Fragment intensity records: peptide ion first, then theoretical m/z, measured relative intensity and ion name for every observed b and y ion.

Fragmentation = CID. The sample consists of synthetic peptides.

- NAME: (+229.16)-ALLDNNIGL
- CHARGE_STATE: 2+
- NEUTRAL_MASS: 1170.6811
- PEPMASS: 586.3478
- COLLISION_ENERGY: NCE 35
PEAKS
(189.1234,50) [y2]
(302.2074,50) [y3]
(527.3754,100) [b3]
(530.2933,150) [y5]
(645.3203,50) [y6]
(756.4453,50) [b5]
(870.4882,1000) [b6]
(871.4883,350) [y8]
(983.5723,300) [b7]
(1040.5938,100) [b8]

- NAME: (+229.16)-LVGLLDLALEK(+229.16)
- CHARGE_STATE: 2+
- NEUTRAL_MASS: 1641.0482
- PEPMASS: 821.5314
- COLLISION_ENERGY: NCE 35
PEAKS
(343.2543,370) [b1]
(376.2757,430) [y1]
(442.3227,350) [b2]
(499.3441,260) [b3]
(505.3183,340) [y2]
(515.8209,20) [y7++]
(600.8737,20) [y9++]
(612.4282,460) [b4]
(618.4024,410) [y3]
(689.4395,420) [y4]
(725.5123,400) [b5]
(802.5236,1000) [y5]
(840.5392,950) [b6]
(917.5505,470) [y6]
(953.6233,330) [b7]
(1024.6604,340) [b8]
(1030.6345,380) [y7]
(1137.7445,240) [b9]
(1143.7186,110) [y8]
(1200.7401,620) [y9]
(1266.7871,290) [b10]
(1299.8085,400) [y10]

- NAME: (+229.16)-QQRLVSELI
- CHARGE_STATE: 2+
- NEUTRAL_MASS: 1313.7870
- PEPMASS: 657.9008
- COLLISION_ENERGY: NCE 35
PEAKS
(245.1860,20) [y2]
(358.2288,40) [b1]
(378.2399,40) [b4++]
(415.2607,10) [y7++]
(427.7741,80) [b5++]
(461.2606,10) [y4]
(471.2901,70) [b6++]
(486.2874,220) [b2]
(535.8114,1000) [b7++]
(592.3535,680) [b8++]
(642.3885,100) [b3]
(755.4725,10) [b4]
(829.5142,50) [y7]
(854.5410,50) [b5]
(941.5730,20) [b6]
(957.5728,70) [y8]
(1070.6156,70) [b7]
(1183.6996,20) [b8]

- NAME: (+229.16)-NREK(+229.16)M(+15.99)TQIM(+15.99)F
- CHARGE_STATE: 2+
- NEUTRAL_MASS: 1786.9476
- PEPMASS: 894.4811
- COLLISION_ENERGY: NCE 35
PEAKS
(313.1216,39) [y2]
(344.2131,91) [b1]
(426.2057,26) [y3]
(500.3142,91) [b2]
(567.3287,52) [b5++]
(617.8525,52) [b6++]
(629.3568,273) [b3]
(655.3120,65) [y5]
(681.8818,506) [b7++]
(722.8781,52) [y9++]
(738.4239,1000) [b8++]
(802.3474,78) [y6]
(811.9416,779) [b9++]
(986.6147,91) [b4]
(1133.6501,52) [b5]
(1159.6052,65) [y7]
(1288.6478,13) [y8]
(1362.7563,39) [b7]
(1475.8405,65) [b8]

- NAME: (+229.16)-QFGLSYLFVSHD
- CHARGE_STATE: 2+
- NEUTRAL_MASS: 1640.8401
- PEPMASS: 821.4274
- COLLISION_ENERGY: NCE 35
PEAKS
(271.1037,190) [y2]
(358.2288,381) [b1]
(359.1819,48) [y6++]
(457.2041,143) [y4]
(505.2972,48) [b2]
(562.3187,95) [b3]
(569.2824,48) [y10++]
(604.2725,190) [y5]
(675.4027,190) [b4]
(717.3566,143) [y6]
(754.9086,286) [b11++]
(762.4348,286) [b5]
(880.4199,48) [y7]
(925.4981,476) [b6]
(967.4520,95) [y8]
(1038.5822,810) [b7]
(1137.5575,48) [y10]
(1185.6505,762) [b8]
(1284.7190,1000) [b9]
(1371.7510,524) [b10]

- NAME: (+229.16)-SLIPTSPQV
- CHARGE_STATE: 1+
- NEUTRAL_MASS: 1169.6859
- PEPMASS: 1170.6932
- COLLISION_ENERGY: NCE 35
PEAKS
(343.1976,30) [y3]
(430.2863,280) [b2]
(543.3704,1000) [b3]
(628.3301,370) [y6]
(640.4232,20) [b4]
(741.4141,220) [y7]
(828.5028,650) [b6]
(854.4982,20) [y8]
(925.5556,10) [b7]
(1053.6141,200) [b8]

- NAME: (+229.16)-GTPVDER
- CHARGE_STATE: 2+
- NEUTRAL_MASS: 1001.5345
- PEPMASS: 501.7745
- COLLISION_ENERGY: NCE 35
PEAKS
(175.1190,130) [y1]
(287.1917,50) [b1]
(304.1616,800) [y2]
(388.2393,40) [b2]
(419.1885,20) [y3]
(485.2921,30) [b3]
(584.3605,30) [b4]
(615.3097,10) [y5]
(699.3875,1000) [b5]
(828.4301,100) [b6]

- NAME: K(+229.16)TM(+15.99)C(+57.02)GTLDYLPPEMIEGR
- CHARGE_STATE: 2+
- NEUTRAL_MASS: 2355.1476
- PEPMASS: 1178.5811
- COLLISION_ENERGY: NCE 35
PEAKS
(459.3128,40) [b2]
(605.3076,30) [y5]
(606.3483,220) [b3]
(716.8607,100) [y12++]
(734.3502,1000) [y6]
(766.3789,10) [b4]
(811.9096,20) [b12++]
(831.4029,30) [y7]
(875.9106,20) [y15++]
(876.4309,10) [b13++]
(924.4481,650) [b6]
(949.4283,20) [y16++]
(999.9521,10) [y17++]
(1037.5321,20) [b7]
(1063.0145,40) [b16++]
(1091.5253,70) [b17++]
(1152.5591,30) [b8]
(1319.6300,90) [y11]
(1432.7141,20) [y12]
(1525.7592,30) [b11]
(1622.8120,830) [b12]
(1750.8138,30) [y15]
(1751.8546,30) [b13]
(1882.8950,10) [b14]
(1998.8970,70) [y17]

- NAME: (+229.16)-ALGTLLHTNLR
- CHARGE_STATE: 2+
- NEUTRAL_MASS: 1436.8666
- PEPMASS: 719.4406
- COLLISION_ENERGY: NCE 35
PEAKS
(288.2030,40) [y2]
(301.2073,600) [b1]
(377.2219,50) [y6++]
(402.2459,80) [y3]
(414.2914,380) [b2]
(433.7640,30) [y7++]
(468.2974,200) [b7++]
(471.3128,170) [b3]
(484.2878,20) [y8++]
(503.2936,260) [y4]
(512.7985,30) [y9++]
(518.8213,230) [b8++]
(569.3406,70) [y10++]
(572.3605,360) [b4]
(575.8427,480) [b9++]
(632.3848,410) [b10++]
(640.3525,590) [y5]
(685.4446,710) [b5]
(753.4366,460) [y6]
(798.5287,950) [b6]
(866.5207,340) [y7]
(935.5876,270) [b7]
(967.5684,270) [y8]
(1024.5898,1000) [y9]
(1036.6353,70) [b8]
(1137.6738,660) [y10]
(1150.6782,80) [b9]
(1263.7622,260) [b10]

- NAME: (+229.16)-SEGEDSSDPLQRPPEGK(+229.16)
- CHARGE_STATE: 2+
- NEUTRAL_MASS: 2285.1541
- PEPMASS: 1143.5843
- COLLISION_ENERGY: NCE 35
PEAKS
(433.2972,40) [y2]
(446.2448,30) [b2]
(625.8746,170) [y9++]
(632.3089,30) [b4]
(659.3926,20) [y4]
(747.3358,220) [b5]
(756.4453,110) [y5]
(770.4200,70) [y12++]
(827.9335,10) [y13++]
(834.3679,10) [b6]
(912.5464,40) [y6]
(921.3999,90) [b7]
(927.4394,20) [b15++]
(1036.4269,880) [b8]
(1040.6050,10) [y7]
(1246.5636,10) [b10]
(1250.7418,1000) [y9]
(1374.6222,20) [b11]
(1530.7234,50) [b12]
(1539.8329,160) [y12]
(1654.8597,20) [y13]
(1840.9238,20) [y15]
(1853.8715,20) [b15]

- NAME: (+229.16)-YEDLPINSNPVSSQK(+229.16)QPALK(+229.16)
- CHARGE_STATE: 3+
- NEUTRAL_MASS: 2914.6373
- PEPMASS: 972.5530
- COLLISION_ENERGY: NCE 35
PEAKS
(376.2757,581) [y1]
(393.2336,65) [b1]
(489.3598,161) [y2]
(522.2761,161) [b2]
(560.3969,161) [y3]
(571.8867,65) [y6++]
(635.9160,65) [y7++]
(637.3031,968) [b3]
(657.4497,484) [y4]
(679.4320,65) [y8++]
(722.9481,129) [y9++]
(750.3871,355) [b4]
(772.4822,226) [y10++]
(785.5082,194) [y5]
(821.0086,452) [y11++]
(847.4399,194) [b5]
(878.0301,323) [y12++]
(921.5461,484) [y13++]
(960.5240,258) [b6]
(978.5676,97) [y14++]
(1066.0754,355) [b15++]
(1074.5669,97) [b7]
(1083.6360,677) [y16++]
(1130.1047,387) [b16++]
(1140.1780,1000) [y17++]
(1142.7661,194) [y6]
(1161.5989,161) [b8]
(1178.6311,65) [b17++]
(1197.6915,65) [y18++]
(1214.1497,129) [b18++]
(1262.2128,97) [y19++]
(1270.8247,290) [y7]
(1275.6418,194) [b9]
(1357.8568,194) [y8]
(1372.6946,97) [b10]
(1444.8888,97) [y9]
(1471.7631,97) [b11]
(1641.0100,65) [y11]

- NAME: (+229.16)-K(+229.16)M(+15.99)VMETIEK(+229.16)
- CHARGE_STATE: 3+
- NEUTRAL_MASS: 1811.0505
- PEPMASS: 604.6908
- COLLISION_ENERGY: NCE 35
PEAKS
(376.2757,1000) [y1]
(505.3183,600) [y2]
(547.3112,600) [b5++]
(587.4281,200) [b1]
(618.4024,200) [y3]
(654.3770,200) [b7++]
(719.4501,600) [y4]

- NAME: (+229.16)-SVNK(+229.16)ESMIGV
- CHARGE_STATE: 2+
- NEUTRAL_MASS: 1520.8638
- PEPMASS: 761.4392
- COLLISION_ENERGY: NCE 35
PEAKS
(317.2022,30) [b1]
(416.2707,20) [b2]
(508.8107,120) [b5++]
(530.3136,20) [b3]
(552.3267,250) [b6++]
(553.8075,30) [y8++]
(603.3417,20) [y9++]
(617.8469,940) [b7++]
(674.3890,1000) [b8++]
(702.8997,440) [b9++]
(887.5715,10) [b4]
(992.5648,20) [y7]
(1016.6141,20) [b5]
(1103.6461,10) [b6]
(1106.6077,40) [y8]
(1205.6761,30) [y9]
(1234.6865,10) [b7]
(1347.7706,10) [b8]